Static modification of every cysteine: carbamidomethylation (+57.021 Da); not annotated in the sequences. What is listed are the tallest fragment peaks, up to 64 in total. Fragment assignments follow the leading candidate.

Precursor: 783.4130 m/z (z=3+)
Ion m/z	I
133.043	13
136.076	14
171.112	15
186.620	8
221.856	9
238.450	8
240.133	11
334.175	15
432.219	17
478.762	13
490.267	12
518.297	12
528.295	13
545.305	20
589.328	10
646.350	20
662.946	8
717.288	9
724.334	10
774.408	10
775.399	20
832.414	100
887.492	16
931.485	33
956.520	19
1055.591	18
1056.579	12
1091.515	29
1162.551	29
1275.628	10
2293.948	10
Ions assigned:
432.219,y3 +EQR
545.305,y4 +L
646.350,y5 +T
775.399,y6 +E
832.414,y7 +G
931.485,y8 +V
1091.515,y9 +C
1162.551,y10 +A
1275.628,y11 +I
171.112,b2 +VA
334.175,b3 +Y
518.297,b5 +AL
589.328,b6 +A
774.408,b8 +QG
887.492,b9 +L
956.520,b10-H2O
1055.591,b11-H2O
1056.579,b11-NH3
133.043,immonium C(cam)
136.076,immonium Y
Ranked matches: {"VAYALAQGLSVIACVGETLEQR": "99%"}
PTMs: only the fixed ones | Molecular formula: C102H170N28O33S | Precursor error: -1.5 ppm | Share of listed intensity explained: 80% | Bond coverage: 15 of 21 | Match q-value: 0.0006 | Measured neutral mass: 2347.217 Da | Residues whose order the peaks leave open: V1-A2, A4-L5, Q7-G8, S10-V11, E20-R22

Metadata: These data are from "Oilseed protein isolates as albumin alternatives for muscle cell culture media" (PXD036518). Recorded for this sample: organism: Brassica napus; material: rapeseed protein isolate; extract: alkaline extraction, acid precipitation, soluble at pH 7.2, ultrafiltration 3 kDa. Protease used: trypsin. Acquisition: HCD on Orbitrap Exploris 480.